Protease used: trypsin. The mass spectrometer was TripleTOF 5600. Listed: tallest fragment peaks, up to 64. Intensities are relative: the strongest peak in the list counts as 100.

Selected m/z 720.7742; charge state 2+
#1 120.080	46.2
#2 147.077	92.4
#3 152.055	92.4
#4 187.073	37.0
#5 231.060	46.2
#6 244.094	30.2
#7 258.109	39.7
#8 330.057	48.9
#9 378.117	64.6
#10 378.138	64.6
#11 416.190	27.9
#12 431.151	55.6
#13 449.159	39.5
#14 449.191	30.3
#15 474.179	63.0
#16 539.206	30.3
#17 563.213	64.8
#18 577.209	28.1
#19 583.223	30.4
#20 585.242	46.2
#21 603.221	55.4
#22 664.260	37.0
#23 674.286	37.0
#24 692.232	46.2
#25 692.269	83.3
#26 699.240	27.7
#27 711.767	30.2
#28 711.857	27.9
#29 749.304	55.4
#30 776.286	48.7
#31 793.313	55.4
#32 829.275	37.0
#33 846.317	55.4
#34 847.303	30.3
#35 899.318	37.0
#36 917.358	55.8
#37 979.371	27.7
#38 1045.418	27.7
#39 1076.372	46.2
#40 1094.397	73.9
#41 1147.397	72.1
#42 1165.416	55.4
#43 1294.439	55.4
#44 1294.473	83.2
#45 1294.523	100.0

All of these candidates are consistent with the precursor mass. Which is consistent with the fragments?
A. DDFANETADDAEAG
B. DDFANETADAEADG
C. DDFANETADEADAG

DDFANETADDAEAG, candidate A.

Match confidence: 99%
Peak assignments: y(2) (147.077), b(6) (692.269), b(12) (1294.473), b(10) (1094.397), b(11)-H2O (1147.397), b(5) (563.213), b(3) (378.138), b(4)-H2O (431.151), y(8) (749.304), b(7) (793.313), b(8)-H2O (846.317), b(11) (1165.416), b(7)-NH3 (776.286), imm. F (120.080), b(2) (231.060), b(10)-H2O (1076.372), y(3)-H2O (258.109), b(4) (449.159), AD internal (187.073), a(6) (664.260), b(8)-NH3 (847.303), NE internal (244.094), precursor-H2O++ (711.767), y(6) (577.209), b(9) (979.371), y(11)-H2O (1045.418)